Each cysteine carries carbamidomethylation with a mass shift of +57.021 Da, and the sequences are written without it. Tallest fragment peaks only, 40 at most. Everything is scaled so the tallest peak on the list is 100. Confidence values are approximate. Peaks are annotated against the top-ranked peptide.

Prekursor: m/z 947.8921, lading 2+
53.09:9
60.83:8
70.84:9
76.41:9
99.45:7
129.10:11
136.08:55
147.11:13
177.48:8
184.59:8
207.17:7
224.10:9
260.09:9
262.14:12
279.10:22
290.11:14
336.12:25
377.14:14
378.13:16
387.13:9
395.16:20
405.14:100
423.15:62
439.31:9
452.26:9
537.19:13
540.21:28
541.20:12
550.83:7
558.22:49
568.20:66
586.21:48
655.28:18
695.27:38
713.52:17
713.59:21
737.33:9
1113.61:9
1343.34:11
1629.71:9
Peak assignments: [(147.11, "y1+ +K"), (262.14, "y2+ +D"), (537.19, "y4+ +CD"), (695.27, "y6+ +GT"), (655.28, "y12++"), (279.10, "b2+ +YD"), (336.12, "b3+ +G"), (423.15, "b4+ +S"), (586.21, "b5+ +Y"), (129.10, "y1-H2O+"), (405.14, "b4-H2O+"), (568.20, "b5-H2O+"), (395.16, "a4+"), (558.22, "a5+"), (260.09, "internal DGS"), (136.08, "imm. Y")]
Candidates, best first:
#1 YDGSYPGSPYIGTCDDK - high, 99%
PTMs: only the fixed ones
Molecular formula: C82H115N19O31S
Precursor mass error: -1.6 ppm
Matched intensity: 68%
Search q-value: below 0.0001
Order taken from the database: Y1-D2, P6-I11, G12-T13, C14-D15

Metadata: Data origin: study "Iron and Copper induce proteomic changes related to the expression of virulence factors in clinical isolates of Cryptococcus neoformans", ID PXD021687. The sample comes from Cryptococcus neoformans VNI. Recorded for this sample: strain: clinical isolate 2807 (VNI); material: cytoplasmic protein extract of yeast cells; medium: minimal medium. Cleaved with trypsin. Measurements were performed with Q Exactive HF as the instrument.